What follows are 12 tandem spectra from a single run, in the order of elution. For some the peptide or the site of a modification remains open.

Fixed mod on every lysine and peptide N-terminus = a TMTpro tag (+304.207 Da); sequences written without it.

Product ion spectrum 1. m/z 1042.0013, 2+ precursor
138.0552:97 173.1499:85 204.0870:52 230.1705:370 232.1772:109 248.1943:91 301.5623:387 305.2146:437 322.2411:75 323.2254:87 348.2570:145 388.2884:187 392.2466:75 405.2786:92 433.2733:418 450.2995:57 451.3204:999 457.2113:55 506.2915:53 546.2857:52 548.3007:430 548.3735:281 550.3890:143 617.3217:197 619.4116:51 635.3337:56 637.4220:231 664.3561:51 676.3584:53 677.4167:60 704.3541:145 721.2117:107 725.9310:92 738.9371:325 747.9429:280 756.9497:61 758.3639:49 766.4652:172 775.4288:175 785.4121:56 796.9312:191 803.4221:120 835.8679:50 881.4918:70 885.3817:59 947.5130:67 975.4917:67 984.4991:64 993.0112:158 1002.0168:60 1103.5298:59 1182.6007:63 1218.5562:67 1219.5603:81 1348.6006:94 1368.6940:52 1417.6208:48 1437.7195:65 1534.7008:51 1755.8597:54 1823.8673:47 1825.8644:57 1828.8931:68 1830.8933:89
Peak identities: y1 = 451.32; y2 = 550.39; y3 = 637.42; y4 = 766.47; y5 = 881.49; y11 = 1534.70; b1 = 433.27; b2 = 548.30; b3 = 635.33; y3-H2O = 619.41; b3-H2O = 617.32; b4-H3PO4 = 704.35; b5-H3PO4 = 803.42; b8-H3PO4 = 1103.53; b9-H3PO4 = 1218.56; a1 = 405.28; tag ion = 305.21; b9-H3PO4 isotope = 1219.56
Rank 1: QDSS[Phospho]VGNEDESVK via the M+1 peak
Probability correct: 90%
Alternative assignments: QDS[Phospho]SVGNEDESVK via the M+1 peak 5%
Calculated monoisotopic mass: 2080.9811 Da
From protein: Gem-associated protein 5 (Gemin5, Q8BX17)
Organism: Mus musculus

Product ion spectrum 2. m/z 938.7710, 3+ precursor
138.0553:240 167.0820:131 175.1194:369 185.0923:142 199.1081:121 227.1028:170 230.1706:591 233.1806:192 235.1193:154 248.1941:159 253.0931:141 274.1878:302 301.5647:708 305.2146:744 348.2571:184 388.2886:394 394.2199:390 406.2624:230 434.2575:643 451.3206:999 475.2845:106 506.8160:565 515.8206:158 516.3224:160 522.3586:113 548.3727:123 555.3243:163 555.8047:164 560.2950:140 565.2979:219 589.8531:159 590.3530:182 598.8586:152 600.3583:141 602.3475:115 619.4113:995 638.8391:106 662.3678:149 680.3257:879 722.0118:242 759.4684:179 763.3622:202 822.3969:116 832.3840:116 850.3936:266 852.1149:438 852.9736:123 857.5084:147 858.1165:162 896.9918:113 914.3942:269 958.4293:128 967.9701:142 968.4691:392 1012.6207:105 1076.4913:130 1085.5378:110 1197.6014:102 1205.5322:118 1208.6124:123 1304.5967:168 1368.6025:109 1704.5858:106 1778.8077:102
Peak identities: y1 = 451.32; y2 = 522.36; y3 = 619.41; y7^2 = 555.80; b1 = 434.26; b2 = 565.30; b3 = 680.33; b5 = 914.39; b9 = 1368.60; y5-H3PO4 = 759.47; y7-H3PO4 = 1012.62; y7-H3PO4^2 = 506.82; y9-H3PO4^2 = 638.84; b4-CH4SO = 763.36; b5-CH4SO = 850.39; b7-CH4SO = 1076.49; b8-CH4SO = 1205.53; b9-CH4SO = 1304.60; a1 = 406.26; tag ion = 305.21
Rank 1: EMDM[Oxidation]SPEEVAPS[Phospho]PRAS[Phospho]PAK via the M+1 peak
Probability correct: 99%
Calculated monoisotopic mass: 2812.2711 Da
From protein: E3 ubiquitin-protein ligase TRIM32 (Trim32, Q8CH72)
Organism: Mus musculus

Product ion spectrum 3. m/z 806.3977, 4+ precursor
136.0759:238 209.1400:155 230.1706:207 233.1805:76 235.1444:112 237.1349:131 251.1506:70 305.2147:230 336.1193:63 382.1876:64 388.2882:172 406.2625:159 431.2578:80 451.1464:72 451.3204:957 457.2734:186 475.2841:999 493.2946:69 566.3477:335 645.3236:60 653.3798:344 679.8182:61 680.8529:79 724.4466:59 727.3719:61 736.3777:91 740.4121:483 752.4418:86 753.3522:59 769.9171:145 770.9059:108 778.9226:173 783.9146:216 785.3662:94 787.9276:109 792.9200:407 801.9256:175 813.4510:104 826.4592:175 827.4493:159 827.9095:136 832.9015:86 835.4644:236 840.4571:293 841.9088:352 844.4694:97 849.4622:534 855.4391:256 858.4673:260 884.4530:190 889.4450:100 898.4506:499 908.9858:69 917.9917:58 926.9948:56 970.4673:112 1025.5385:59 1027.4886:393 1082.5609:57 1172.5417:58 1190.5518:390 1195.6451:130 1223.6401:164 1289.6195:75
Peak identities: y1 = 451.32; y2 = 566.35; y3 = 653.38; y4 = 740.41; y5 = 855.44; y6 = 970.47; y7 = 1027.49; y8 = 1190.55; y9 = 1289.62; b1 = 406.26; b10^2 = 679.82; b13^2 = 785.37; b14^2 = 841.91; b15^2 = 898.45; y8-H2O = 1172.54; b2-H3PO4 = 475.28; b4-H2O = 753.35; b13-H3PO4^2 = 736.38; b14-H3PO4^2 = 792.92; b14-H2O^2 = 832.90; b15-H3PO4^2 = 849.46; b15-H2O^2 = 889.45; b16-H3PO4^2 = 917.99; internal HV-CO = 209.14; internal HV = 237.13; internal IH = 251.15; internal YGD = 336.12; internal YGDD = 451.15; immonium Y = 136.08; tag ion = 305.21
Rank 1: TS[Phospho]PTSGEGTRPGGIIHVYGDDSSDK via the M+1 peak
Probability correct: 70%
Alternative assignments: TSPT[Phospho]SGEGTRPGGIIHVYGDDSSDK via the M+1 peak 15%; TSPTS[Phospho]GEGTRPGGIIHVYGDDSSDK via the M+1 peak 10%

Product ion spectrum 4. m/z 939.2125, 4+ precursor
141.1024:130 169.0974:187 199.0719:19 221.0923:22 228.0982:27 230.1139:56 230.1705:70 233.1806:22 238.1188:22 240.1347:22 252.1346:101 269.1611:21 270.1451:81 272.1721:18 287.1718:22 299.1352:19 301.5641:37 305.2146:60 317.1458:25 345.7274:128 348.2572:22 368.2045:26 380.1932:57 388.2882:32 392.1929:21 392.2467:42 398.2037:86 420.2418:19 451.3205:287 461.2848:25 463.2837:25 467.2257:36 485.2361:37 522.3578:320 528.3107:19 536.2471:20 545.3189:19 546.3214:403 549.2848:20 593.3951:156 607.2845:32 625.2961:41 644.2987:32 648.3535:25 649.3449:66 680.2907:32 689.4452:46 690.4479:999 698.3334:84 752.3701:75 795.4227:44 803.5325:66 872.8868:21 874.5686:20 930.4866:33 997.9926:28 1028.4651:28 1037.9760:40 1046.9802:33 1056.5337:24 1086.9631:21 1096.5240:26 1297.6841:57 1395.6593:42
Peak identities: y1 = 451.32; y2 = 522.36; y3 = 593.40; y4 = 690.45; y4^2 = 345.73; y5 = 803.53; y6 = 874.57; b1 = 392.25; b2 = 463.28; b3 = 644.30; b7 = 1028.47; b3-H3PO4 = 546.32; b7-H3PO4 = 930.49; b11-H3PO4 = 1395.66; b11-H3PO4^2 = 698.33; b14-H2O^2 = 872.89; internal PA-CO = 141.10; internal PA = 169.10; internal TQ = 230.11; internal PAA = 240.13; internal PAT-H2O = 252.13; internal PAT = 270.15; internal TQS-H2O = 299.14; internal TQS = 317.15; internal PATQ = 398.20; internal PATQS = 485.24; tag ion = 305.21
Rank 1: SAT[Phospho]PATDGRAT[Phospho]PATEESTVPATQSSALPAAK via the M+1 peak
Probability correct: 80%
Alternative assignments: SAT[Phospho]PATDGRAT[Phospho]PATEESTVPATQ[Deamidated]SSALPAAK 5%
From protein: CaM kinase-like vesicle-associated protein (Camkv, Q3UHL1)
Organism: Mus musculus

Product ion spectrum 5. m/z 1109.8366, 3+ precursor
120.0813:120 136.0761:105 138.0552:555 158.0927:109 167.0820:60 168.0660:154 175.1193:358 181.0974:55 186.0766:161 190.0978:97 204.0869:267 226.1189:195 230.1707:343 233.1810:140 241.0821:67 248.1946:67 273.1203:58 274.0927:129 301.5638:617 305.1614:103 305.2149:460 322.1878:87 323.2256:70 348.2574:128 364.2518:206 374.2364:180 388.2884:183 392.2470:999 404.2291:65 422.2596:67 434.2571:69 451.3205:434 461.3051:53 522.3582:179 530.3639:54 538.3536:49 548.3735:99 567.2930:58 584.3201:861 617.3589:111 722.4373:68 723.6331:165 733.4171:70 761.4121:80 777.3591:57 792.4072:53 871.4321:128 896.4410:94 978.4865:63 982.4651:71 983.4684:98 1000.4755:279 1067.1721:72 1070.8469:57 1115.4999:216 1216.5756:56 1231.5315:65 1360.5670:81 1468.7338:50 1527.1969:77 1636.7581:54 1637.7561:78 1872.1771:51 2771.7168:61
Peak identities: y1 = 175.12; y2 = 322.19; y4 = 584.32; y7 = 871.43; y8 = 1000.48; y9 = 1115.50; y12^2 = 896.44; b1 = 392.25; b3 = 617.36; b5 = 761.41; y1-NH3 = 158.09; y2-NH3 = 305.16; y3-NH3 = 404.23; y4-NH3 = 567.29; y8-H2O = 982.47; b23-H3PO4^2 = 1527.20; a1 = 364.25; a2 = 461.31; a5 = 733.42; internal PQ = 226.12; internal QGS = 273.12; internal DKED = 792.41; immonium F = 120.08; immonium Y = 136.08; tag ion = 305.21; y8-H2O isotope = 983.47
Rank 1: SPQGSS[Phospho]ESTSSDKEDDEATDYVFR via the M+2 peak
Probability correct: 60%
Alternative assignments: SPQGSSES[Phospho]TSSDKEDDEATDYVFR via the M+2 peak 15%

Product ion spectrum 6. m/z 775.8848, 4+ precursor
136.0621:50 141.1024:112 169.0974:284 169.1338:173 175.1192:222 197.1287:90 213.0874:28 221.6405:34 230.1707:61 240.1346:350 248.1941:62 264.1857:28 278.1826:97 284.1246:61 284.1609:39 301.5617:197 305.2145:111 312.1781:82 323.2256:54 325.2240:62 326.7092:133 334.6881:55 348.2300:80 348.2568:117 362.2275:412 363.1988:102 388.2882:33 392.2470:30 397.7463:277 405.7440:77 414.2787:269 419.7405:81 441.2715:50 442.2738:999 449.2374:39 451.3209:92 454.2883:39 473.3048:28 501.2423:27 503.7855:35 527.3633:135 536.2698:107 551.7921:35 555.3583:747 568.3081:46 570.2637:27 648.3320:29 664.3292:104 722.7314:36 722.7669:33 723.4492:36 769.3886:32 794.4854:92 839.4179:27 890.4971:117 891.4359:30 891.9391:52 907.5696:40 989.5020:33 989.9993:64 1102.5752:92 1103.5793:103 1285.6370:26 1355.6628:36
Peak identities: y1 = 175.12; y2 = 312.18; y3 = 449.24; y4 = 536.27; y5 = 664.33; y7 = 890.50; y9 = 1102.58; y9^2 = 551.79; b1 = 442.27; b1^2 = 221.64; b2 = 555.36; b2^2 = 278.18; b3^2 = 326.71; b4 = 723.45; b4^2 = 362.23; b5 = 794.49; b5^2 = 397.75; b6 = 907.57; b6^2 = 454.29; y11-H3PO4 = 1285.64; a1 = 414.28; a2 = 527.36; internal PA-CO = 141.10; internal PA = 169.10; internal PV-CO = 169.13; internal PV = 197.13; internal PD = 213.09; internal PAA = 240.13; tag ion = 305.21; y9 isotope = 1103.58
Rank 1: HIPAALPVS[Phospho]GTLSSS[Phospho]NPDLLQSHHR via the M+2 peak
Probability correct: 20%
Alternative assignments: HIPAALPVSGTLSS[Phospho]S[Phospho]NPDLLQSHHR via the M+2 peak 20%; HIPAALPVSGT[Phospho]LSSS[Phospho]NPDLLQSHHR via the M+2 peak 10%; HIPAALPVSGTLS[Phospho]SS[Phospho]NPDLLQSHHR via the M+2 peak 10%

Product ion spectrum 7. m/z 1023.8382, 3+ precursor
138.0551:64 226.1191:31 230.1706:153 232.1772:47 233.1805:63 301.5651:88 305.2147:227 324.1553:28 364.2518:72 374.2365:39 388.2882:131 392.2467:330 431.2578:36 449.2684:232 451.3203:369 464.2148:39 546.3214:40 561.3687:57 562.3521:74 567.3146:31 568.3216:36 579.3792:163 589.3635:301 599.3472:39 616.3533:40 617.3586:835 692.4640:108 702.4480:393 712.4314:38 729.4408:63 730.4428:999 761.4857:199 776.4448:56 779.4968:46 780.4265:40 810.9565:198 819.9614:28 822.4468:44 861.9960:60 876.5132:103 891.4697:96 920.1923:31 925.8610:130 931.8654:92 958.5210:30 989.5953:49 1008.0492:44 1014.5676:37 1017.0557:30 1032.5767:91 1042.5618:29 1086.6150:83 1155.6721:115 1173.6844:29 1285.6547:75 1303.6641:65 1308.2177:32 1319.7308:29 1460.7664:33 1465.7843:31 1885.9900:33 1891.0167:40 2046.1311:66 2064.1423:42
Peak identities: y1 = 451.32; y2 = 579.38; y3 = 692.46; b1 = 392.25; b2 = 449.27; b3 = 546.32; b4 = 617.36; b5 = 730.44; b13^2 = 776.44; y2-H2O = 561.37; y2-NH3 = 562.35; y4-H3PO4 = 761.49; y5-H3PO4 = 876.51; y6-H3PO4 = 989.60; b2-H2O = 431.26; b4-H2O = 599.35; b5-H2O = 712.43; b14-H3PO4^2 = 810.96; a1 = 364.25; a4 = 589.36; a5 = 702.45; internal GPA = 226.12; internal PPE = 324.16; tag ion = 305.21
Rank 1: SGPALPPEGTLARS[Phospho]PS[Phospho]IDS[Phospho]IQK
Probability correct: 90%
Alternative assignments: SGPALPPEGT[Phospho]LARS[Phospho]PSIDS[Phospho]IQK 5%
Calculated monoisotopic mass: 3068.4883 Da
Mass error: +1.5 ppm
From protein: Catenin delta-2 (Ctnnd2, O35927)
Organism: Mus musculus

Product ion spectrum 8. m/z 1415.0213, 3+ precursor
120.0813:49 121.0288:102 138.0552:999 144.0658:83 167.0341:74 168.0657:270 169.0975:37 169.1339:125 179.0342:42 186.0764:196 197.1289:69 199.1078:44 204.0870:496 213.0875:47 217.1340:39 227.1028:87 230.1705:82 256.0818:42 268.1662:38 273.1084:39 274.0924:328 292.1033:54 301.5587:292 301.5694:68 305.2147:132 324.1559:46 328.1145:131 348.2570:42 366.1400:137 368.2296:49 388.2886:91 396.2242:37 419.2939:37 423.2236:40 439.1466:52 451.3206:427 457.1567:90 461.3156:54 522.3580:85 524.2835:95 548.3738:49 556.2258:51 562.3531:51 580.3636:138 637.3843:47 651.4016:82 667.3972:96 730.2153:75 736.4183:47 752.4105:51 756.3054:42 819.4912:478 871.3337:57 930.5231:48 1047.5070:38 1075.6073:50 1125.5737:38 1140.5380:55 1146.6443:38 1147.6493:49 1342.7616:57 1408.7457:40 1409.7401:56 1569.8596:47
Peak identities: y1 = 451.32; y2 = 580.36; y3 = 651.40; y5 = 819.49; y8 = 1075.61; y9 = 1146.64; y11 = 1342.76; b1 = 461.32; y2-H2O = 562.35; y6-NH3 = 930.52; b3-H3PO4 = 667.40; internal PVA = 268.17; internal PEP = 324.16; internal PDD = 328.11; internal PVAGA = 396.22; internal VPEP = 423.22; internal PDDE = 457.16; internal PVAGAQ = 524.28; internal PDDEV = 556.23; tag ion = 305.21; y9 isotope = 1147.65
Rank 1: RHS[Phospho]SSGS[Phospho]LAWAPDDEVEADVVPEPVAGAQPAAEK via the M+2 peak
Probability correct: 25%
Alternative assignments: RHS[Phospho]SS[Phospho]GSLAWAPDDEVEADVVPEPVAGAQPAAEK via the M+2 peak 20%; RHS[Phospho]S[Phospho]SGSLAWAPDDEVEADVVPEPVAGAQPAAEK via the M+2 peak 15%; RHSSS[Phospho]GS[Phospho]LAWAPDDEVEADVVPEPVAGAQPAAEK via the M+2 peak 10%

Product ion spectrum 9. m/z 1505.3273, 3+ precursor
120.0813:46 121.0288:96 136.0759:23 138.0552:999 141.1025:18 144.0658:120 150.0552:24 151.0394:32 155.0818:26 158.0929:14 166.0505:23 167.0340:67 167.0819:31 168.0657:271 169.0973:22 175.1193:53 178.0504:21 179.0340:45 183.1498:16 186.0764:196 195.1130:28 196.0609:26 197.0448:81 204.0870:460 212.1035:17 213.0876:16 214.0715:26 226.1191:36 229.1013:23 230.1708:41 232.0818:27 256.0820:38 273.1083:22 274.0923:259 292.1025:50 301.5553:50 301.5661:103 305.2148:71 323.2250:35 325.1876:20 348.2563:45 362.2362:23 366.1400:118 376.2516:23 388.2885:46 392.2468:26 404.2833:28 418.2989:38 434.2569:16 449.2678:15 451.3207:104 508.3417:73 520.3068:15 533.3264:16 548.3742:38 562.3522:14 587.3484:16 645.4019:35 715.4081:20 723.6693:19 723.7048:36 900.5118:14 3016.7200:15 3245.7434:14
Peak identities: y1 = 451.32; y2 = 508.34; y3 = 645.40; b1 = 362.24; b3 = 587.35; b4 = 715.41; immonium F = 120.08; tag ion = 305.21
Rank 1: GPQQDS[Phospho]DSDDGEALGGNPMVAGFQDDVDIEDQT[Phospho]HGK via the M+1 peak
Probability correct: 30%
Alternative assignments: GPQQDSDS[Phospho]DDGEALGGNPMVAGFQDDVDIEDQT[Phospho]HGK via the M+1 peak 20%; GPQQDS[Phospho]DS[Phospho]DDGEALGGNPMVAGFQDDVDIEDQTHGK via the M+1 peak 5%

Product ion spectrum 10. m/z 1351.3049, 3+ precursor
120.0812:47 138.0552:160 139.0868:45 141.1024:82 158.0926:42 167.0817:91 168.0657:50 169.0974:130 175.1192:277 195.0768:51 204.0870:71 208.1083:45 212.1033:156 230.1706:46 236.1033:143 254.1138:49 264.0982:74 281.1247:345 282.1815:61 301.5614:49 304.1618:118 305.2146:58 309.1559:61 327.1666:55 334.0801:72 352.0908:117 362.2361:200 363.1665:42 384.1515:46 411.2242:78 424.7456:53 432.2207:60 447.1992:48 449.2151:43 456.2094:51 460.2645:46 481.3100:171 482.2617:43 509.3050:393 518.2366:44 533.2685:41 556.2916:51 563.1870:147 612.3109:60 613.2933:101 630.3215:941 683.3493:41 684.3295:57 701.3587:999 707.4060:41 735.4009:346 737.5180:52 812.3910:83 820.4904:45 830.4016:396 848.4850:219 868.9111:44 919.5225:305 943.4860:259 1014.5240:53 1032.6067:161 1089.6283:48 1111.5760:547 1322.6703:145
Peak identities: y1 = 175.12; y2 = 304.16; y3 = 432.22; y4 = 533.27; y5 = 630.32; y6 = 701.36; y7 = 830.40; y8 = 943.49; y9 = 1014.52; y10 = 1111.58; y10^2 = 556.29; y12 = 1322.67; b1 = 362.24; b2 = 509.31; b4 = 735.40; b5 = 848.49; b6 = 919.52; b7 = 1032.61; b8 = 1089.63; y1-NH3 = 158.09; y5-H2O = 612.31; y5-NH3 = 613.29; y6-H2O = 683.35; y6-NH3 = 684.33; y7-H2O = 812.39; a2 = 481.31; a4 = 707.41; a5 = 820.49; internal AP-CO = 141.10; internal AP = 169.10; internal PN = 212.10; internal PAL = 282.18; internal PNP = 309.16; internal PTQ = 327.17; internal PSS[Phospho]-H2O = 334.08; internal PSS[Phospho] = 352.09; internal PELA = 411.22; internal PTQE = 456.21; internal PALEA = 482.26; internal PSS[Phospho]PN = 563.19; immonium F = 120.08; tag ion = 305.21
Rank 1: GFPELALGTQDAGSEGAADDVAPSS[Phospho]PNPALEAPTQER via the M+2 peak
Probability correct: 55%
Alternative assignments: GFPELALGT[Phospho]QDAGSEGAADDVAPSSPNPALEAPTQER via the M+2 peak 20%; GFPELALGTQDAGSEGAADDVAPS[Phospho]SPNPALEAPTQER via the M+2 peak 10%; GFPELALGTQDAGS[Phospho]EGAADDVAPSSPNPALEAPTQER via the M+2 peak 10%

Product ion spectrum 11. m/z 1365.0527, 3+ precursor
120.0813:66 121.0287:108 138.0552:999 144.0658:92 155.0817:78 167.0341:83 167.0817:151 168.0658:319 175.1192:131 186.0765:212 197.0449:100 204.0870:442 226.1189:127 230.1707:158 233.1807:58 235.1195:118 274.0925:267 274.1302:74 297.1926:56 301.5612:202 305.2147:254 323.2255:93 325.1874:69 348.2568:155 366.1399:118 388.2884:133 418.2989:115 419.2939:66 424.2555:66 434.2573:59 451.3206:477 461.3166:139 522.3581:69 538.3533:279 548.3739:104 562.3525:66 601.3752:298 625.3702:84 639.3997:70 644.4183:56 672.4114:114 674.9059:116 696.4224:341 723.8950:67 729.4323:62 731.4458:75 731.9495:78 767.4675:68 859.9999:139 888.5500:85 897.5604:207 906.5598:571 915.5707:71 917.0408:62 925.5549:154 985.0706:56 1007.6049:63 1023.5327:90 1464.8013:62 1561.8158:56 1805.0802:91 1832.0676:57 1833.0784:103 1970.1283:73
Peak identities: y1 = 451.32; y2 = 538.35; y3 = 639.40; y4 = 696.42; y6 = 906.56; y7 = 1007.60; b1 = 461.32; b7 = 1023.53; b12^2 = 723.90; y6-H2O = 888.55; b3-H3PO4 = 601.38; b4-H3PO4 = 672.41; b5-H3PO4 = 729.43; b7-H3PO4 = 925.55; b11-H3PO4^2 = 625.37; b12-H3PO4^2 = 674.91; b13-H3PO4^2 = 731.45; b16-H3PO4^2 = 860.00; b17-H3PO4 = 1832.07; b18-H3PO4^2 = 985.07; internal AGP = 226.12; internal AGPV = 325.19; internal PGAVV = 424.26; tag ion = 305.21; b13-H3PO4^2 isotope = 731.95; b17-H3PO4 isotope = 1833.08
Rank 1: RAS[Phospho]AGPVPGAVVIAEGLHPSLPS[Phospho]PTGNSTPLGTSK via the M+2 peak
Probability correct: 45%
Alternative assignments: RAS[Phospho]AGPVPGAVVIAEGLHPSLPSPTGNS[Phospho]TPLGTSK via the M+2 peak 20%; RAS[Phospho]AGPVPGAVVIAEGLHPS[Phospho]LPSPTGNSTPLGTSK via the M+2 peak 15%; RAS[Phospho]AGPVPGAVVIAEGLHPSLPSPT[Phospho]GNSTPLGTSK via the M+2 peak 10%
From protein: TBC1 domain family member 10B (Tbc1d10b, Q8BHL3)
Organism: Mus musculus

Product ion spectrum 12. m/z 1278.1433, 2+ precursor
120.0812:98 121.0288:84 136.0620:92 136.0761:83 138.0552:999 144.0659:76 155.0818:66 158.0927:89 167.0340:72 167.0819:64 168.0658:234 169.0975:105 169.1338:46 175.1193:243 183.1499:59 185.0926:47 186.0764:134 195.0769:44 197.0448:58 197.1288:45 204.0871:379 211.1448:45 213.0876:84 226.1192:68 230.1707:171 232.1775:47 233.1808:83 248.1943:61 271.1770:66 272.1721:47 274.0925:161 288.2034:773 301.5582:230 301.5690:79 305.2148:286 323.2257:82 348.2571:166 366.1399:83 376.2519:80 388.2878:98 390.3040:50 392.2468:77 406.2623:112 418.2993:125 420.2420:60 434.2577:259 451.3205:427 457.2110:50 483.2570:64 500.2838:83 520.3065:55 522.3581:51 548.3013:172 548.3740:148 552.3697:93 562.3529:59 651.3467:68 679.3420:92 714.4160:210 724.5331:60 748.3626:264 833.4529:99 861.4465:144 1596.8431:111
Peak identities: y1 = 175.12; y2 = 288.20; y4 = 500.28; y6 = 714.42; b1 = 434.26; b2 = 548.30; b3 = 679.34; y1-NH3 = 158.09; y2-NH3 = 271.18; y4-NH3 = 483.26; b4-H3PO4 = 748.36; b5-H3PO4 = 861.45; a1 = 406.26; a2 = 520.31; a3 = 651.35; tag ion = 305.21
Rank 1: ENMS[Phospho]LPSNLQLNDLTPDLR via the M+1 peak
Probability correct: 70%
Alternative assignments: ENMSLPS[Phospho]NLQLNDLTPDLR via the M+1 peak 10%

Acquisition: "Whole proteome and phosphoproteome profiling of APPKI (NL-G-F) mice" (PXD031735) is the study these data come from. Organism of origin: Mus musculus. Conditions of this sample: material: brain. Enzymatic digestion was performed using trypsin. Acquisition details: instrument Q Exactive HF, fragmentation HCD.